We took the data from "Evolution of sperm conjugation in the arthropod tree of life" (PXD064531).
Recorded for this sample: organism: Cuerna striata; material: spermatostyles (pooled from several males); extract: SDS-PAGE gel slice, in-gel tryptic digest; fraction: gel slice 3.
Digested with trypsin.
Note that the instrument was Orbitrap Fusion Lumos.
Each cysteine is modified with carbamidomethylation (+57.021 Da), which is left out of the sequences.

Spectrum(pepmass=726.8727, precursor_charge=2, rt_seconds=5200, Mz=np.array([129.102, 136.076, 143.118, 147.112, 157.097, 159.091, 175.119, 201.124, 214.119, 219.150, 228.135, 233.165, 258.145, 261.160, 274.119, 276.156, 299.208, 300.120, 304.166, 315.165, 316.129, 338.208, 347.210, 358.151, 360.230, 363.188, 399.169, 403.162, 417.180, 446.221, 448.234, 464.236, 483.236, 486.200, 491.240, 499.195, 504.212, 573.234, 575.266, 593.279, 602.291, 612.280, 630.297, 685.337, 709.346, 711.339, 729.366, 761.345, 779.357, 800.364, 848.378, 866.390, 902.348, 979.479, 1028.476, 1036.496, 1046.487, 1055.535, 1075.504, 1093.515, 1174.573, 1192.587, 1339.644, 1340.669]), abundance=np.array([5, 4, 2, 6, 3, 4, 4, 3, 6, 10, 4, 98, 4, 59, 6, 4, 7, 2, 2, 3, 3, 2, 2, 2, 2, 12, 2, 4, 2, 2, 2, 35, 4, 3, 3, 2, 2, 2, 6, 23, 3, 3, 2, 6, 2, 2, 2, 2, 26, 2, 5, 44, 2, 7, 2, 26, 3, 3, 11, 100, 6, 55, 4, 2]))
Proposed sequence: LFVGGLSWETSEK [99%]
Modifications: none
Formula: C67H101N15O21
Theoretical neutral mass: 1451.7296 Da
Mass error: +0.8 ppm
Matched intensity: 88%
Bond coverage: 12 of 12
Neutral mass: 1451.731 Da
Peaks accounted for:
129.102  y_1-H2O
147.112  y_1
157.097  int(VG)
159.091  imm. W
201.124  int(LS)
214.119  int(VGG)
228.135  int(GGL)
233.165  a_2
258.145  y_2-H2O
261.160  b_2
274.119  int(SW)
276.156  y_2
304.166  int(FVG)
315.165  int(GGLS)
316.129  int(WE)
360.230  b_3
363.188  y_3
399.169  int(WET-H2O)
403.162  int(SWE)
417.180  int(WET)
446.221  y_4-H2O
464.236  y_4
504.212  int(SWET)
575.266  y_5-H2O
593.279  y_5
761.345  y_6-H2O
779.357  y_6
848.378  y_7-H2O
866.390  y_7
979.479  y_8
1036.496  y_9
1075.504  y_10-H2O
1093.515  y_10
1174.573  y_11-H2O
1192.587  y_11
1339.644  y_12